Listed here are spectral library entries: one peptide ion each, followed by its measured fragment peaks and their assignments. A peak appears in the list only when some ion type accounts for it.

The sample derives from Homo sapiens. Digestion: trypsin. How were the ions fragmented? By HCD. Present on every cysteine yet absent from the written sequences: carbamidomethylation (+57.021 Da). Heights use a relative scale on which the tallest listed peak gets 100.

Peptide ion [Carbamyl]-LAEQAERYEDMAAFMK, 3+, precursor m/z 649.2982
101.071 5 imm Q
102.055 10 imm E
104.053 13 imm M
120.081 27 imm F
129.102 100 a1
130.086 9 y1-NH3
136.075 21 imm Y
147.112 22 y1
157.097 70 b1
173.092 6 int AE-CO
201.086 14 int AE
228.134 27 b2
240.097 7 int EQ-H2O
258.108 6 int EQ
260.141 3 y2-H2O
278.152 21 y2
329.145 5 int AEQ
357.176 7 b3
425.220 12 y3
496.258 9 y4
567.294 10 y5
631.285 9 y10^2
695.808 12 y11^2
698.334 15 y6
731.326 27 y12^2
786.847 8 y13-NH3^2
795.356 28 y13^2
813.359 12 y7
841.409 4 b7
850.872 8 y14-H2O^2
859.878 39 y14^2
886.884 6 y15-NH3^2
895.395 66 y15^2
942.405 4 y8
1105.472 3 y9
1248.544 3 b10
Assignment confidence: almost certain